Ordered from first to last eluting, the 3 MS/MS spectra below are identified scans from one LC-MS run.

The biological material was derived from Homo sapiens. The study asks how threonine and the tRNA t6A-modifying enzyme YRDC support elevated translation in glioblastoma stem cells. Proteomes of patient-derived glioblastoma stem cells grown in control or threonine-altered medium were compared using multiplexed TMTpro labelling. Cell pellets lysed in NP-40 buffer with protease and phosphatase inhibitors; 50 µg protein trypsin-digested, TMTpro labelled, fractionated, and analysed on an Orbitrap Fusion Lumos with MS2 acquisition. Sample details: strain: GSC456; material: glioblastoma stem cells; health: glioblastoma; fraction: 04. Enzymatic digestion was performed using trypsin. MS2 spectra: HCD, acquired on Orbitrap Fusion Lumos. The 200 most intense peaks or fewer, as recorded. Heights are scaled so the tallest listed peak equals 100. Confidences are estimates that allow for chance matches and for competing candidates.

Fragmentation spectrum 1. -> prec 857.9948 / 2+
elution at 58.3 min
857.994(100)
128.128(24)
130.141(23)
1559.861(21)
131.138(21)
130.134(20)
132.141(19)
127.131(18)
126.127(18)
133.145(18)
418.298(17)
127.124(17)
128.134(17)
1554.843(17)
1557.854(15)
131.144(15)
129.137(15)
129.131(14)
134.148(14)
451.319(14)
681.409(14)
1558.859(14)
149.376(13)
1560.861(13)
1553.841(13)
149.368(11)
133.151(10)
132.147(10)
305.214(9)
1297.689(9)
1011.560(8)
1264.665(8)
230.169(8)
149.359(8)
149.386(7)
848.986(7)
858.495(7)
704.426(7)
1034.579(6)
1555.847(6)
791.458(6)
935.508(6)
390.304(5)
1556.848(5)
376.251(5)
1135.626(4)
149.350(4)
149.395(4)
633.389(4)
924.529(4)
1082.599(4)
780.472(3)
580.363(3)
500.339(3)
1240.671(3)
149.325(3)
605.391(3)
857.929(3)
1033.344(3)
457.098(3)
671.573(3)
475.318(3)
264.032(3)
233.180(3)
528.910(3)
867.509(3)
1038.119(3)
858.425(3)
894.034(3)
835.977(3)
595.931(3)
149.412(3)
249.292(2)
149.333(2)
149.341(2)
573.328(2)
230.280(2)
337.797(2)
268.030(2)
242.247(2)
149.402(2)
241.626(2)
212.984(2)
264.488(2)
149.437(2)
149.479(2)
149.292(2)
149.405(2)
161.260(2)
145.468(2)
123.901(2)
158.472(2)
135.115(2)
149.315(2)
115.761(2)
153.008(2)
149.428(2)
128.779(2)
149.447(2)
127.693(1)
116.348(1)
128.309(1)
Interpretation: [TMTpro]-LGGTASGSVTEK[TMTpro]
Confidence: 99%
Explained intensity: 67%; Bond coverage: 10 of 11; Protein: FHF complex subunit HOOK-interacting protein 2B (FHIP2B, Q86V87); Organism: Homo sapiens
Fragment matches: 857.994 is prec^2+, 128.128 is reporter, 130.141 is reporter, 131.138 is reporter, 130.134 is reporter, 132.141 is reporter, 127.131 is reporter, 126.127 is reporter, 133.145 is reporter, 418.298 is b1, 127.124 is reporter, 128.134 is reporter, 131.144 is reporter, 129.137 is reporter, 129.131 is reporter, 134.148 is reporter, 451.319 is y1, 681.409 is y3, 133.151 is reporter, 132.147 is reporter, 305.214 is whole tag, 1297.689 is y11, 1011.560 is y7, 1264.665 is b11, 848.986 is prec-H2O^2+, 858.495 is prec^2+ 13C, 704.426 is b5, 1034.579 is b9, 791.458 is b6, 935.508 is b8, 390.304 is a1, 1135.626 is b10, 633.389 is b4, 924.529 is y6, 1082.599 is y8, 780.472 is y4, 580.363 is y2, 1240.671 is y10, 605.391 is a4, 475.318 is b2, 867.509 is y5

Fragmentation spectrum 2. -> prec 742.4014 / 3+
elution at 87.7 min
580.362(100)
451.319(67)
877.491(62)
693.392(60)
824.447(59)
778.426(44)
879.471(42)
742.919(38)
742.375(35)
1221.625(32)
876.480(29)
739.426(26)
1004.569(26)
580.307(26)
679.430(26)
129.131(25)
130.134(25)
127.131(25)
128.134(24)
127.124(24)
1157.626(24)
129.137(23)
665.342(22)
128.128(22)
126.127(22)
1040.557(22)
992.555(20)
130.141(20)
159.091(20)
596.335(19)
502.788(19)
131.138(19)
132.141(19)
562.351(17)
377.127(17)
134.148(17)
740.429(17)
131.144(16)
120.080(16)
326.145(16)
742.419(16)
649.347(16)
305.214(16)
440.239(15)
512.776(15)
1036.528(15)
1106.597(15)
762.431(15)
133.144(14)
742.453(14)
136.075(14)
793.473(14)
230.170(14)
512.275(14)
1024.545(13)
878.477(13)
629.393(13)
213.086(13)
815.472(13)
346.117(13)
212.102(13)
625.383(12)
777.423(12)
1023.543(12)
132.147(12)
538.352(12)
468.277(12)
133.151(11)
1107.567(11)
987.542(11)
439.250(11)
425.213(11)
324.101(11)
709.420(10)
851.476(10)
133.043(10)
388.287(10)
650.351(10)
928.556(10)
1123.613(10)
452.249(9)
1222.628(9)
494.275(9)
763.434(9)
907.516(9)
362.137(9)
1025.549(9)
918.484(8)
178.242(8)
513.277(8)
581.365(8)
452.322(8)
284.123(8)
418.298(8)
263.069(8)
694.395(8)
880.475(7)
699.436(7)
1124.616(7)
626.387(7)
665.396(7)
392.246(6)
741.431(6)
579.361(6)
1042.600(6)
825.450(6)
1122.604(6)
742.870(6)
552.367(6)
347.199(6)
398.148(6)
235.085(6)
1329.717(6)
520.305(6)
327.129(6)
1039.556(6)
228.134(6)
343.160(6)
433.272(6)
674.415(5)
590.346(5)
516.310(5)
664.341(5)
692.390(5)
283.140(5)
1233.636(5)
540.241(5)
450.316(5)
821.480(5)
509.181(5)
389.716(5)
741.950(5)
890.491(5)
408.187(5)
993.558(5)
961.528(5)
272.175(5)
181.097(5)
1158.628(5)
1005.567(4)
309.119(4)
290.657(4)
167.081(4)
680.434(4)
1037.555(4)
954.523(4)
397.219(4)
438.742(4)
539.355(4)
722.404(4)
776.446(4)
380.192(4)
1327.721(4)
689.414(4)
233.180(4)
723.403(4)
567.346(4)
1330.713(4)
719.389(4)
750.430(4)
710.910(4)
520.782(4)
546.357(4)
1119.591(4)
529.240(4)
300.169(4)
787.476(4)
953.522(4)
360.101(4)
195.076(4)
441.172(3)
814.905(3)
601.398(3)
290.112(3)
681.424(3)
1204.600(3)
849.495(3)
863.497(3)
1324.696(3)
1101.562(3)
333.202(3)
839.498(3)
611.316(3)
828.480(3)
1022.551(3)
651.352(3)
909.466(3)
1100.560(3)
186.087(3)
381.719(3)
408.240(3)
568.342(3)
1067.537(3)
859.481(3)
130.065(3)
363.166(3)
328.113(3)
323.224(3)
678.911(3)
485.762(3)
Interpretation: [TMTpro]-M[Oxidation]QLWLNDPNNVEK[TMTpro]
Confidence: 99%
Explained intensity: 47%; Bond coverage: 12 of 12; Protein: Homeobox protein cut-like 1 (CUX1, P39880); Organism: Homo sapiens
Fragment matches: 580.362 is y2, 451.319 is y1, 693.392 is b3, 879.471 is b4, 1221.625 is b7, 1004.569 is y6, 580.307 is b2, 679.430 is y3, 129.131 is reporter, 130.134 is reporter, 127.131 is reporter, 128.134 is reporter, 127.124 is reporter, 1157.626 is b7-CH4SO, 129.137 is reporter, 128.128 is reporter, 126.127 is reporter, 992.555 is b5, 130.141 is reporter, 159.091 is immonium W, 502.788 is y6^2+, 131.138 is reporter, 132.141 is reporter, 562.351 is y2-H2O, 134.148 is reporter, 131.144 is reporter, 326.145 is int. PNN, 305.214 is whole tag, 1106.597 is b6, 133.144 is reporter, 793.473 is y4, 878.477 is y12-H2O^2+, 629.393 is b3-CH4SO, 815.472 is b4-CH4SO, 132.147 is reporter, 133.151 is reporter, 987.542 is y6-NH3, 425.213 is int. PNNV, 851.476 is a4, 928.556 is b5-CH4SO, 452.249 is b1, 1222.628 is b7 13C, 494.275 is y6-NH3^2+, 907.516 is y5, 581.365 is y2 13C, 452.322 is y1 13C, 694.395 is b3 13C, 880.475 is b4 13C, 665.396 is a3, 1042.600 is b6-CH4SO, 327.129 is int. NDP, 343.160 is int. LND, 516.310 is b2-CH4SO, 1233.636 is y8, 890.491 is y5-NH3, 993.558 is b5 13C, 1158.628 is b7-CH4SO 13C, 1005.567 is y6 13C, 680.434 is y3 13C, 776.446 is y4-NH3, 1119.591 is y7, 529.240 is int. WLND, 441.172 is int. NDPN, 1204.600 is b7-NH3
Probably co-isolated: [TMTpro]-SQELNFVM[Oxidation]DVNSSK[TMTpro], 3+, precursor 741.39. Ions: 520.305 is b2, 538.352 is y2, 625.383 is y3, 649.347 is b3, 739.426 is y4, 762.431 is b4, 953.522 is y6, 1023.543 is b6, 1100.560 is y7, 1122.604 is b7

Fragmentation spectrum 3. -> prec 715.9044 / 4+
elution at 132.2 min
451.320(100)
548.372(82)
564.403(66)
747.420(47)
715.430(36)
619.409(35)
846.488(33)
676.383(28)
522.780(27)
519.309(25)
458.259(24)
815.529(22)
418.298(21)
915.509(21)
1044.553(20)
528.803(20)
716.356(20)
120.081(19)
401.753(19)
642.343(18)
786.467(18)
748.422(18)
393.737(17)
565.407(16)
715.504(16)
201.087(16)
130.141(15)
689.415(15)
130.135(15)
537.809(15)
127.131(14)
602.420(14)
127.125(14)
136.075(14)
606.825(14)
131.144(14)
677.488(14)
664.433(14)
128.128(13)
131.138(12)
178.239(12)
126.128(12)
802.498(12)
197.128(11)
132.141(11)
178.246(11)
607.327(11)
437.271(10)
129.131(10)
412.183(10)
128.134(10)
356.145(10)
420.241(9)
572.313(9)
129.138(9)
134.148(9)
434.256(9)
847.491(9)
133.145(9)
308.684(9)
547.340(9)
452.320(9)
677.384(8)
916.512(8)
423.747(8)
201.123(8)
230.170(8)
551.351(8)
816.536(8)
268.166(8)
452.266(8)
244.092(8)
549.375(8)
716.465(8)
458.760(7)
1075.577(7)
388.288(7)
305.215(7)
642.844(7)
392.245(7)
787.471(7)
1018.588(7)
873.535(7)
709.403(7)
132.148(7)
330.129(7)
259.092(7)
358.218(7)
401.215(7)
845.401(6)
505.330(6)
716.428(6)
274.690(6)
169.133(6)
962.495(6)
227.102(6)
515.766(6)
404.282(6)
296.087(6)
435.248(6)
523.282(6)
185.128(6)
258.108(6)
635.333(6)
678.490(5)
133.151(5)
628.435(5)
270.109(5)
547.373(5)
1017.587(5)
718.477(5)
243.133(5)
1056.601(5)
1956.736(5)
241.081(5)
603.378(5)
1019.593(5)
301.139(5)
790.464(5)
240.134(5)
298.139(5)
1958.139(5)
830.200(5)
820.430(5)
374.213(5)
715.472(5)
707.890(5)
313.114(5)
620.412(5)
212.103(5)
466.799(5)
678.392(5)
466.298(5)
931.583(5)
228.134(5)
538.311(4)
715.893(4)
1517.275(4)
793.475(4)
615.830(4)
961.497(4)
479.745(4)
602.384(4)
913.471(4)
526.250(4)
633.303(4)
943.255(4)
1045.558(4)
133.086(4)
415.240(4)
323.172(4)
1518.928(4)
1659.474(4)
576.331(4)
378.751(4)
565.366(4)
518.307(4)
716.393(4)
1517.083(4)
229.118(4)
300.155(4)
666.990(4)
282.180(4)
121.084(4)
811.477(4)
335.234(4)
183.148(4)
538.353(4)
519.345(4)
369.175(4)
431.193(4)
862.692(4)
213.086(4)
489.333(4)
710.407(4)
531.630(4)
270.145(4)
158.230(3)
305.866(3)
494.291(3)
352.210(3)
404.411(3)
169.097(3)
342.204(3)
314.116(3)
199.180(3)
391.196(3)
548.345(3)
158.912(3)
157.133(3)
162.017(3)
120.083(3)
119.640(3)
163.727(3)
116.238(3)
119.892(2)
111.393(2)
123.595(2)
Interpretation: [TMTpro]-DVPVAEEVSALFAGELNPVAPK[TMTpro]
Confidence: 90%
Explained intensity: 34%; Bond coverage: 10 of 21; Protein: AP-3 complex subunit delta-1 (AP3D1, O14617); Organism: Homo sapiens
Fragment matches: 451.320 is y1, 548.372 is y2, 619.409 is y3, 519.309 is b2, 815.529 is y5, 915.509 is b6, 1044.553 is b7, 120.081 is immonium F, 786.467 is b5, 130.141 is reporter, 130.135 is reporter, 127.131 is reporter, 127.125 is reporter, 131.144 is reporter, 128.128 is reporter, 131.138 is reporter, 126.128 is reporter, 132.141 is reporter, 129.131 is reporter, 128.134 is reporter, 420.241 is b1, 129.138 is reporter, 134.148 is reporter, 133.145 is reporter, 452.320 is y1 13C, 916.512 is b6 13C, 816.536 is y5 13C, 268.166 is int. PVA, 549.375 is y2 13C, 305.215 is whole tag, 392.245 is a1, 787.471 is b5 13C, 132.148 is reporter, 330.129 is int. AEE, 274.690 is y2^2+, 258.108 is int. AGE, 133.151 is reporter, 718.477 is y4, 620.412 is y3 13C, 602.384 is y3-NH3, 526.250 is int. PVAEE, 1045.558 is b7 13C, 300.155 is int. VAE, 121.084 is immonium F 13C